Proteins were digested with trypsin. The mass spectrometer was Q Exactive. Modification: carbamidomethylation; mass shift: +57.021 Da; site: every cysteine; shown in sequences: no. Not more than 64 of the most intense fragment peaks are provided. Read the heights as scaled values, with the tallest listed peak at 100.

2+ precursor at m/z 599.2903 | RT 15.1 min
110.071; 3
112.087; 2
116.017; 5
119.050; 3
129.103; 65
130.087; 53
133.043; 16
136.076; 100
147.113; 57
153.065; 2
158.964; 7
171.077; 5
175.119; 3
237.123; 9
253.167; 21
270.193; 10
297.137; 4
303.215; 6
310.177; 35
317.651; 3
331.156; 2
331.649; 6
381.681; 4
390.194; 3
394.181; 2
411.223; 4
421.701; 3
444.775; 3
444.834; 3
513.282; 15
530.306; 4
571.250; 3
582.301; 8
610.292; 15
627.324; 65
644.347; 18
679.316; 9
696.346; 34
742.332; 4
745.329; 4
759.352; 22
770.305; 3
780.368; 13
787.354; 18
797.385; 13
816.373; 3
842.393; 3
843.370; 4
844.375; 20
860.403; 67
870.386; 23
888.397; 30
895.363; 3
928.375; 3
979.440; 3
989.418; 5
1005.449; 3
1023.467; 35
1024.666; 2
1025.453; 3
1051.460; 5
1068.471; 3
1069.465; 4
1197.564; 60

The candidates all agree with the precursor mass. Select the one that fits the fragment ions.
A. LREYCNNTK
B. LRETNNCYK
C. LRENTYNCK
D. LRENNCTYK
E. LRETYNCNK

Candidate D, LRENNCTYK. For the b and y ions, the match counts are 4 for A, 6 for B, 5 for C, 12 for D and 4 for E.

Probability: 99%
Marked peaks: 136.08 (immonium Y), 860.40 (a7), 627.32 (b5), 129.10 (y1-H2O), 1197.56 (p), 147.11 (y1), 130.09 (y1-NH3), 1023.47 (a8), 310.18 (y2), 888.40 (b7), 870.39 (b7-H2O), 253.17 (b2-NH3), 787.35 (b6), 133.04 (immonium C(cam)), 610.29 (b5-NH3), 513.28 (b4), 270.19 (b2), 1051.46 (b8), 411.22 (y3), 928.38 (y7), 571.25 (y4), 112.09 (immonium R-NH3), 394.18 (b6^2+)